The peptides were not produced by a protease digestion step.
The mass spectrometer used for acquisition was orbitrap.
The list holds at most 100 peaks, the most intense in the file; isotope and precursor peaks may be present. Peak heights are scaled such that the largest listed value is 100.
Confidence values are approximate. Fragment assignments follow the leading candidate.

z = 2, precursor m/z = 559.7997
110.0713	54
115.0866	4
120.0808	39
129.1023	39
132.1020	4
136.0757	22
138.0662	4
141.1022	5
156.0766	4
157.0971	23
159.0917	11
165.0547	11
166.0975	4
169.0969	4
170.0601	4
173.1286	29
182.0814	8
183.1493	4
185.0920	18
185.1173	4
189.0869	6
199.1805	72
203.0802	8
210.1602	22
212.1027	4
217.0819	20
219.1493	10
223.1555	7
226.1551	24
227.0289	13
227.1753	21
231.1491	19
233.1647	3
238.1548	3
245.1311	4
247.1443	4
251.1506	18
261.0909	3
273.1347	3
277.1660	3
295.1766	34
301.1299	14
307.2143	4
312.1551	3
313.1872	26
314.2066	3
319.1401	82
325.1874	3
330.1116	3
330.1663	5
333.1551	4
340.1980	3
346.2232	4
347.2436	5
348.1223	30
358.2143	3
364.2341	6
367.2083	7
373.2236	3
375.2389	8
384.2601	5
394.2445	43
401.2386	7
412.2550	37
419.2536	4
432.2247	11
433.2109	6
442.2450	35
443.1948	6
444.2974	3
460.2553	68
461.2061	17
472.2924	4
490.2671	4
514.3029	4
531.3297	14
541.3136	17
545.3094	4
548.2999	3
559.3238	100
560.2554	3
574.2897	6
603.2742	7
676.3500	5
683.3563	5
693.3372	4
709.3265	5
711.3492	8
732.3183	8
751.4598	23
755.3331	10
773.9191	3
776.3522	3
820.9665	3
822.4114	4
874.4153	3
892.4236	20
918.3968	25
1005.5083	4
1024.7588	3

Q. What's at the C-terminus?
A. Y, that is, tyrosine.

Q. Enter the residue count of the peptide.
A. The peptide is 9 residues long.

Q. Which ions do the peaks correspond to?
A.
y(1): 182.08
y(2): 319.14
y(3): 432.22
y(4): 545.31
y(5): 676.35
y(7): 892.42
y(8): 1005.51
b(2): 227.18
b(3): 314.21
b(5): 574.29
y(2)-H2O: 301.13
y(7)-H2O: 874.42
b(8)-H2O++: 460.26
a(2): 199.18
int(LSE-H2O): 312.16
int(SEM-H2O): 330.11
int(LSE): 330.17
int(SEM): 348.12
int(MLL): 358.21
int(LLH): 364.23
int(LSEM): 461.21
immonium H: 110.07
immonium Y: 136.08

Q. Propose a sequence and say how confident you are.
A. LLSEMLLHY
Est. probability: 99%

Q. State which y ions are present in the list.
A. y1, y2, y3, y4, y5, y7 and y8.